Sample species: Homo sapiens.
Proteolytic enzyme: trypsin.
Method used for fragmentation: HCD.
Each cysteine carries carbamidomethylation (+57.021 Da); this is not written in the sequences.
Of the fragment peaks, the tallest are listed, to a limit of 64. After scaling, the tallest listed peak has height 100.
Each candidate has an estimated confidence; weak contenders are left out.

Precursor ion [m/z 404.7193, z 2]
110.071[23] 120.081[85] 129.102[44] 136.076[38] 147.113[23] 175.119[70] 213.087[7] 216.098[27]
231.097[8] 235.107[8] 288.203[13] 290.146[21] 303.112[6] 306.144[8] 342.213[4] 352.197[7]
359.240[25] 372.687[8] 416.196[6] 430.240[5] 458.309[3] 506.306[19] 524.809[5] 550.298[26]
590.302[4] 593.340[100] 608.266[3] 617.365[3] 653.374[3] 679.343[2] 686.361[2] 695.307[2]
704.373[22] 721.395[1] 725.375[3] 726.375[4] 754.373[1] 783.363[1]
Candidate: SQSFALR
Estimated probability: 99%
Modified residues: none
Monoisotopic mass: 807.4239 Da
Backbone bonds with an ion: 6 of 6
Protein's organism: Homo sapiens
Observed mass: 807.424 Da
Order not fixed by the main ion series: none
Peak identities:
110.071[23] [unknown] 120.081[85] [imm F] 129.102[44] [unknown] 136.076[38] [unknown] 147.113[23] [unknown] 175.119[70] [y1] 213.087[7] [unknown] 216.098[27] [b2]
231.097[8] [unknown] 235.107[8] [int(SF)] 288.203[13] [y2] 290.146[21] [unknown] 303.112[6] [unknown] 306.144[8] [int(SFA)] 342.213[4] [y3-NH3] 352.197[7] [y6-H2O^2]
359.240[25] [y3] 372.687[8] [unknown] 416.196[6] [unknown] 430.240[5] [unknown] 458.309[3] [unknown] 506.306[19] [y4] 524.809[5] [unknown] 550.298[26] [unknown]
590.302[4] [unknown] 593.340[100] [y5] 608.266[3] [unknown] 617.365[3] [unknown] 653.374[3] [unknown] 679.343[2] [unknown] 686.361[2] [unknown] 695.307[2] [unknown]
704.373[22] [y6-NH3] 721.395[1] [y6] 725.375[3] [unknown] 726.375[4] [unknown] 754.373[1] [unknown] 783.363[1] [unknown]